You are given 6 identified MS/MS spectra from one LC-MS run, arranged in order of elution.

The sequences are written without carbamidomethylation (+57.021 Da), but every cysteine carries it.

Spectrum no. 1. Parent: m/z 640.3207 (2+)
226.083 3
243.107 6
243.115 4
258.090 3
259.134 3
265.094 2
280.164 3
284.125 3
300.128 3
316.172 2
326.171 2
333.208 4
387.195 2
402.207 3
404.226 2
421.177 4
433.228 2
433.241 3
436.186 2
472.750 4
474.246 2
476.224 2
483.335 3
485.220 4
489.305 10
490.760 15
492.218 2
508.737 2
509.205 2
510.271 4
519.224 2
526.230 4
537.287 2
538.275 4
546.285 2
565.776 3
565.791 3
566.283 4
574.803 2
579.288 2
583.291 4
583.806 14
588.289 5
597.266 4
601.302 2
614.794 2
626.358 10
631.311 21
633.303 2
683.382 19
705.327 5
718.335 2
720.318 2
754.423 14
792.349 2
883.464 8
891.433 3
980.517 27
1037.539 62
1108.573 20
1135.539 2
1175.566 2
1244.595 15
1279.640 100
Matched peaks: 333.208 is y3, 489.305 is y5, 626.358 is y6, 683.382 is y7, 754.423 is y8, 883.464 is y9, 980.517 is y10, 490.760 is y10²⁺, 1037.539 is y11, 1108.573 is y12, 583.291 is y13²⁺, 243.107 is b3, 300.128 is b4, 526.230 is b6, 597.266 is b7, 433.228 is y9-H2O²⁺, 510.271 is y11-H2O²⁺, 546.285 is y12-NH3²⁺, 226.083 is b3-NH3, 509.205 is b6-NH3, 508.737 is b12-H2O²⁺, 631.311 is prec-H2O²⁺, 1279.640 is prec, 284.125 is int(GPE), 492.218 is int(PEAGH)
Plausible peptides:
  NGAGPEAGHGVSVK | 99%
Bonds covered: 10 of 13; Source protein: Bifunctional protein PutA (putA, A0A0H3C5Q1); Location: 224-237; Organism: Caulobacter vibrioides; Observed mass: 1278.627 Da; Peptide ends: one end was not made by the enzyme

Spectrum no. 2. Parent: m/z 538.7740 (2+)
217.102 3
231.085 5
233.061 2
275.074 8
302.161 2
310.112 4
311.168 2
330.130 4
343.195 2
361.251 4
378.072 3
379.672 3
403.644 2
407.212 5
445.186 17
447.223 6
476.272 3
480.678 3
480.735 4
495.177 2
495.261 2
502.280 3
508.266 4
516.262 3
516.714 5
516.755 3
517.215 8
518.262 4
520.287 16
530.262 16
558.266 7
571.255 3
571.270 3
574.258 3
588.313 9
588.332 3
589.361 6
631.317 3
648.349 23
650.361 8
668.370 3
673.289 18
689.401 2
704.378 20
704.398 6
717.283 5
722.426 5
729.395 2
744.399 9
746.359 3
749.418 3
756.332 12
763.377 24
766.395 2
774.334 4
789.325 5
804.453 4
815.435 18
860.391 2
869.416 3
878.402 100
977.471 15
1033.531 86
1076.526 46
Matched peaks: 520.287 is y4, 648.349 is y5, 763.377 is y6, 878.402 is y7, 977.471 is y8, 502.280 is y4-H2O, 631.317 is y5-NH3, 860.391 is y7-H2O, 530.262 is prec-NH3²⁺, 330.130 is int(VDD), 343.195 is int(QLT)
Plausible peptides:
  VVDDQLTMR | 99%
Bonds covered: 5 of 8; Source protein: Chemotaxis receiver domain protein cheYII (CCNA_00446, A0A0H3C4P3); Location: 11-19; Organism: Caulobacter vibrioides; Observed mass: 1075.533 Da; Peptide ends: one end was not made by the enzyme

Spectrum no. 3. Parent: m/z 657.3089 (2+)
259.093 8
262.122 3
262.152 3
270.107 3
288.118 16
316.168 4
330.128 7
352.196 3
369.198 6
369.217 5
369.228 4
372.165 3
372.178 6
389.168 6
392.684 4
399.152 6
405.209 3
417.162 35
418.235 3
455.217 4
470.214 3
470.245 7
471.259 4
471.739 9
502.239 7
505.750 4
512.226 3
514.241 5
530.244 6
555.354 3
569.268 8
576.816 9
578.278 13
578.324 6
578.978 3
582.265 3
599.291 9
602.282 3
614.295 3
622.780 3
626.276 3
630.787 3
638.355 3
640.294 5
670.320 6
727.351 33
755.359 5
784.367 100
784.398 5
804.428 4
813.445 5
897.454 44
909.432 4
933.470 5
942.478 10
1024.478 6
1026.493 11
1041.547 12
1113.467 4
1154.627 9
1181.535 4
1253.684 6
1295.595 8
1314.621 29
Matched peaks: 369.198 is y3, 470.245 is y4, 599.291 is y5, 670.320 is y6, 727.351 is y7, 784.367 is y8, 392.684 is y8²⁺, 897.454 is y9, 1026.493 is y10, 578.278 is y11²⁺, 288.118 is b3, 417.162 is b4, 530.244 is b5, 582.265 is y5-NH3, 270.107 is b3-H2O, 399.152 is b4-H2O, 512.226 is b5-H2O, 626.276 is b7-H2O, 389.168 is a4, 259.093 is int(EE), 330.128 is int(AEE), 372.178 is int(EEL)
Plausible peptides:
  SAEELGGAETHGR | 99%
Bonds covered: 9 of 12; Source protein: Methylcrotonyl-CoA carboxylase carboxyl transferase subunit (CCNA_02252, A0A0H3CBL1); Location: 228-240; Organism: Caulobacter vibrioides; Observed mass: 1312.603 Da; Peptide ends: one end was not made by the enzyme

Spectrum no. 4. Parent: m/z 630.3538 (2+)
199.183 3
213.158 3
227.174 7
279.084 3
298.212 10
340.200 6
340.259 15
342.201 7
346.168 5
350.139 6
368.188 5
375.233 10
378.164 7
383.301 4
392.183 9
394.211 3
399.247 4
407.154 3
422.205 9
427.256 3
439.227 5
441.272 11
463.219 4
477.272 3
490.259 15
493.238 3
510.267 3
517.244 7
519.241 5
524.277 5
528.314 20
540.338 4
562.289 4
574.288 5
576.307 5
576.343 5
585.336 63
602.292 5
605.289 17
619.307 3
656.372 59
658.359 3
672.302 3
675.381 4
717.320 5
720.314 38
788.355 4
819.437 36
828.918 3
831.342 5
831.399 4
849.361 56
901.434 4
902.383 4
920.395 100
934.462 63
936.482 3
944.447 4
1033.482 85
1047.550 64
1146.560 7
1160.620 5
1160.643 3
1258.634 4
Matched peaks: 528.314 is y5, 585.336 is y6, 656.372 is y7, 819.437 is y8, 934.462 is y9, 1047.550 is y10, 524.277 is y10²⁺, 213.158 is b2, 441.272 is b4, 342.201 is int(LID), 392.183 is int(IDY), 407.154 is int(DYAG), 463.219 is int(IDYA)
Plausible peptides:
  VLIDYAGPNVAK | 99%
Bonds covered: 6 of 11; Source protein: Arginine--tRNA ligase (argS, B8H4W0); Location: 116-127; Organism: Caulobacter vibrioides; Observed mass: 1258.693 Da

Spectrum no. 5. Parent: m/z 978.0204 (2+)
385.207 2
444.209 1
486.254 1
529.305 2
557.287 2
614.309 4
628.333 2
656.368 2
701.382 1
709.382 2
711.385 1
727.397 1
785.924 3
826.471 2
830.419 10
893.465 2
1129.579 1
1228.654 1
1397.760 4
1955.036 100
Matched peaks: 830.419 is y7, 1129.579 is y10, 1228.654 is y11, 785.924 is y15²⁺, 385.207 is b4, 486.254 is b5, 557.287 is b6, 614.309 is b7, 727.397 is b8, 826.471 is b9, 709.382 is b8-H2O, 1955.036 is prec
Plausible peptides:
  AVVDTAGIVNGKPGEIVCR | 90%
Bonds covered: 7 of 18; Source protein: TonB-dependent outer membrane receptor ChvT (chvT, A0A0H3CCA6); Location: 542-560; Organism: Caulobacter vibrioides; Observed mass: 1954.026 Da; Peptide ends: one end was not made by the enzyme

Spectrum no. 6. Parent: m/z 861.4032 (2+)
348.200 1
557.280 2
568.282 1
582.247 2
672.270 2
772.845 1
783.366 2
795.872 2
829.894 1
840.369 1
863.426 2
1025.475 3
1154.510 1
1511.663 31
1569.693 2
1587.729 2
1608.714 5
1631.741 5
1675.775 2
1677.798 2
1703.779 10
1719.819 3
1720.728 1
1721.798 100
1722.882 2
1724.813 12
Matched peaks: 557.280 is y5, 783.366 is y7, 1025.475 is y10, 1154.510 is y11, 1511.663 is y14, 1608.714 is y15, 348.200 is b3, 568.282 is b5, 795.872 is y15-H2O²⁺, 1721.798 is prec
Plausible peptides:
  LPHGYEGQGPEHSSAR | 90%
Bonds covered: 7 of 15; Source protein: 2-oxoglutarate dehydrogenase E1 component (sucA, A0A0H3C4B5); Location: 760-775; Organism: Caulobacter vibrioides; Observed mass: 1720.792 Da; Peptide ends: one end was not made by the enzyme

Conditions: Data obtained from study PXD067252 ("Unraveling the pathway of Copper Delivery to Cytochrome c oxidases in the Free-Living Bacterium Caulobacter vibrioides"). The sample was taken from Caulobacter vibrioides NA1000. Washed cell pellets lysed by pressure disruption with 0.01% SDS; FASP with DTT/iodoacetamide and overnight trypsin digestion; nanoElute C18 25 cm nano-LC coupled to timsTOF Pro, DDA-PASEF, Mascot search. Recorded for this sample: strain: NA1000; material: whole cells. The sample was digested using trypsin. Instrument: timsTOF Pro.